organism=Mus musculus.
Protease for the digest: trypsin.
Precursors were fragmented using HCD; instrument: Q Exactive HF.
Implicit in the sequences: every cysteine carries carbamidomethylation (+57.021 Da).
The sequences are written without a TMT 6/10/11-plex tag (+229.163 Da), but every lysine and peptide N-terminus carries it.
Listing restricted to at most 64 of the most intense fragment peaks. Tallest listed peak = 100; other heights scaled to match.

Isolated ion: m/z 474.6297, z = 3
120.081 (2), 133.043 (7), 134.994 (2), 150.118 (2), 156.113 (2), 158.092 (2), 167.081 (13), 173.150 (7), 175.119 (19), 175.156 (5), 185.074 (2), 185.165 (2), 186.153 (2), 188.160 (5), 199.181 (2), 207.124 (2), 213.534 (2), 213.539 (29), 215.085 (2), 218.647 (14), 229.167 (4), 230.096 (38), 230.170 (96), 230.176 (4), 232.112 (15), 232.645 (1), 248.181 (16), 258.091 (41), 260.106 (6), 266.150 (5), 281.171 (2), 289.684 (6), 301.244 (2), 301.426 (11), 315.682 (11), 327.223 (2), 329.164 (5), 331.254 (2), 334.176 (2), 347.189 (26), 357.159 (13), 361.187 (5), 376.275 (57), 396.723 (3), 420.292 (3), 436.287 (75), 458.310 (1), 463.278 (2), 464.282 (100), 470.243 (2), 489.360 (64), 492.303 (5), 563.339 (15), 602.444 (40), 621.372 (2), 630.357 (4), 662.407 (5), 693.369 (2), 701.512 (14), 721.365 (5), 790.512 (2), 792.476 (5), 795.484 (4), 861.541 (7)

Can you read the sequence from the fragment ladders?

Precursor record: m/z 474.6297 | charge 3+ | neutral mass 1420.867 Da.

y fragments, read from the C-terminus, starting with one water and one proton (19.018):
y1 376.275: +357.257 = K(+229.16)
y2 489.360: +113.085 = L/I
y3 602.444: +113.084 = L/I
y4 701.512: +99.068 = V
y5 861.541: +160.029 = C(+57.02)
Last y ion to MH+: 560.33 = unidentified residues

b series read N-terminus first; origin at a proton (1.007):
b1 327.223: +326.216 = P with the terminal +229.16
b2 464.282: +137.059 = H
b4 721.365: +257.083 = a gap (could be C(+57.02) + P, or E + Q, in either order)

Joining the ladders at b 464.282 and y 861.541: 97.06 = P

Peptide: PHPCVLLK | calculated mass: 1420.863 Da. Caveat: nothing in these steps tells L from I.

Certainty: 99%
Fragment annotation:
  464.282 b2
  230.170 tag ion
  436.287 a2
  489.360 y2
  376.275 y1
  258.091 int(PC)
  602.444 y3
  230.096 int(PC-CO)
  232.112 int(CV-CO)
  701.512 y4
  357.159 int(PCV)
  861.541 y5
  133.043 Imm-C(cam)
  260.106 int(CV)
  721.365 b4
  361.187 b4++
  470.243 int(PCVL)
  327.223 b1
  693.369 a4
  281.171 b3++
  232.645 b2++